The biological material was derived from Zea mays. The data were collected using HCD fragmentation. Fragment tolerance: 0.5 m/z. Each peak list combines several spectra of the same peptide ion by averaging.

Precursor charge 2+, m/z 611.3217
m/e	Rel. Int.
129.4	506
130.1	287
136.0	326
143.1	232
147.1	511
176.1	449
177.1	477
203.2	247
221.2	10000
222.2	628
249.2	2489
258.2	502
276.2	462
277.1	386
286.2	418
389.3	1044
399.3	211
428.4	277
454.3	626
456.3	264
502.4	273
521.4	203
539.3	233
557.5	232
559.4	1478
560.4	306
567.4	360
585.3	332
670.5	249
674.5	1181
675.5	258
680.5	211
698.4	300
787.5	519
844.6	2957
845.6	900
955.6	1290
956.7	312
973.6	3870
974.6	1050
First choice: TFEGLDGLLEK
Certainty: 0.99
Monoisotopic mass: 1220.6289 Da
Explained intensity: 81%
Residues whose order the peaks leave open: T1-F2
Ion assignments: 130.1 = y1-NH3+ | 147.1 = y1+ | 221.2 = a2+ | 249.2 = b2+ | 258.2 = y2-H2O+ | 276.2 = y2+ | 389.3 = y3+ | 502.4 = y4+ | 559.4 = y5+ | 560.4 = y5+ isotope | 674.5 = y6+ | 675.5 = y6+ isotope | 787.5 = y7+ | 844.6 = y8+ | 845.6 = y8+ isotope | 955.6 = y9-H2O+ | 956.7 = y9-H2O+ isotope | 973.6 = y9+ | 974.6 = y9+ isotope